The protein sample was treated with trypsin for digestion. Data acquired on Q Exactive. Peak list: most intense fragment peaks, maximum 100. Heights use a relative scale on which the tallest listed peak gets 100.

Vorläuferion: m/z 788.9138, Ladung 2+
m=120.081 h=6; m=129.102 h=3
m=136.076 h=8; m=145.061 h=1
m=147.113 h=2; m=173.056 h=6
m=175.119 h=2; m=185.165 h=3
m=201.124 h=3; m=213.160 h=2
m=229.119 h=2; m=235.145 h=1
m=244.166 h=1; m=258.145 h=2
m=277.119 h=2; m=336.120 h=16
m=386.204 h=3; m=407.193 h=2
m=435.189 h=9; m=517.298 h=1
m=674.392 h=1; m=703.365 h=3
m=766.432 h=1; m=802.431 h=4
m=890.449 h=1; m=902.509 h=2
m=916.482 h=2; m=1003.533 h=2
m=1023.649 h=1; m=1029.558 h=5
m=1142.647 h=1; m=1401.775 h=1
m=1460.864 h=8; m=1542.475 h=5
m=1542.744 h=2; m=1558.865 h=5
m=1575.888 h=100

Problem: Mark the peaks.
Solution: [(129.102, "y1-H2O"), (136.076, "immonium Y"), (145.061, "a1"), (147.113, "y1"), (173.056, "b1"), (258.145, "y2-NH3"), (336.120, "b2"), (386.204, "y3-H2O"), (407.193, "a3"), (435.189, "b3"), (517.298, "y4"), (703.365, "y6"), (802.431, "y7"), (916.482, "y8"), (1029.558, "y9"), (1142.647, "y10")]

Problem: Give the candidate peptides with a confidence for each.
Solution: (carb)-EYVILNVDALEQK
Confidence: strong, 90%
Alternative assignments: none found

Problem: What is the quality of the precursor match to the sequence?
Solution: -0.9 ppm, based on a calculated m/z of 788.9145.

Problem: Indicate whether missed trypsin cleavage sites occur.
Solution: No missed sites.

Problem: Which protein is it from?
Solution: Large ribosomal subunit protein uL15 (rplO, A0A0B7GXM8, Treponema phagedenis), residues 74 to 86.

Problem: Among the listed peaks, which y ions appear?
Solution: y1, y4, y6, y7, y8, y9 and y10.